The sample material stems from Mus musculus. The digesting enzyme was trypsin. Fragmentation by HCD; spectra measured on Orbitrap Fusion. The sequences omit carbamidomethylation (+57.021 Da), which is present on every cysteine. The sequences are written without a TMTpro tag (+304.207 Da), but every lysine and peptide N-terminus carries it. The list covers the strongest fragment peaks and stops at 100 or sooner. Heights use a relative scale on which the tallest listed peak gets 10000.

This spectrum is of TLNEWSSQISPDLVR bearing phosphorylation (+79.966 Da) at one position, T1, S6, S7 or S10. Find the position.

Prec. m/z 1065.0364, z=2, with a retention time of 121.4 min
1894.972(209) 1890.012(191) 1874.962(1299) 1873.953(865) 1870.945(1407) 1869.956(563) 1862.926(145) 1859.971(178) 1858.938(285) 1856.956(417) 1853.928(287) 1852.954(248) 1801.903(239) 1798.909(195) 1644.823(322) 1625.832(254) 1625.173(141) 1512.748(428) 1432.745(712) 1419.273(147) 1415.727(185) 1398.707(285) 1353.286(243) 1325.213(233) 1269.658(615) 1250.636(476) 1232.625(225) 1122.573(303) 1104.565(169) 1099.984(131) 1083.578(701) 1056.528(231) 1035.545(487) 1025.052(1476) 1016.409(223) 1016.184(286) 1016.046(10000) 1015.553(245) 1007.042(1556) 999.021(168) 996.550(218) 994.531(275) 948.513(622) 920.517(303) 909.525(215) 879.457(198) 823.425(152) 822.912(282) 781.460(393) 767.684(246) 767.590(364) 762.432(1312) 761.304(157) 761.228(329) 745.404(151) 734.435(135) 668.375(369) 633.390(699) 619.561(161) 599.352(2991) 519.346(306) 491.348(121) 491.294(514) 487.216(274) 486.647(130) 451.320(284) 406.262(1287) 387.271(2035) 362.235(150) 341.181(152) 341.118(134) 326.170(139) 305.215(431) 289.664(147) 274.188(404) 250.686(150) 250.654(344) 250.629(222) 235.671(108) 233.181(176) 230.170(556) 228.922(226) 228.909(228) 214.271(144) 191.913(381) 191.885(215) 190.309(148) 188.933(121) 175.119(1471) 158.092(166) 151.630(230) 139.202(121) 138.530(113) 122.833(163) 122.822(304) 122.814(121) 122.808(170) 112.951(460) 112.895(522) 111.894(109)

S10 carries the modification: TLNEWSSQIS[Phospho]PDLVR. With the modification on S10 there is a fit to b7 at 1122.573 and b8 at 1250.636; with it on S7 there is not. What is seen for b6 at 1035.545, b7 at 1122.573 and b8 at 1250.636 fits S10 and does not fit S6. Compatible with b1 at 406.262, b3 at 633.390 and b4 at 762.432: S10. Not compatible: T1.

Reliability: confident
Annotation:
y1-NH3 158.092
y1 175.119
y2 274.188
intact tag 305.215
internal PDL 326.170
y3 387.271
b1 406.262
a2 491.348
b2 519.346
y5 599.352
b3 633.390
y6-H3PO4 668.375
a4 734.435
b4-NH3 745.404
b4 762.432
y7-H3PO4 781.460
y8-H3PO4 909.525
a5 920.517
b5 948.513
y9-H3PO4 996.550
prec-H3PO4^2 1016.046
b6 1035.545
prec-NH3^2 1056.528
y10-H3PO4 1083.578
b7-H2O 1104.565
b7 1122.573
b8-H2O 1232.625
b8 1250.636
y11-H3PO4 1269.658
y12-H3PO4 1398.707
b10-H3PO4 1432.745
y13-H3PO4 1512.748
y14-H3PO4 1625.832
b12-H3PO4 1644.823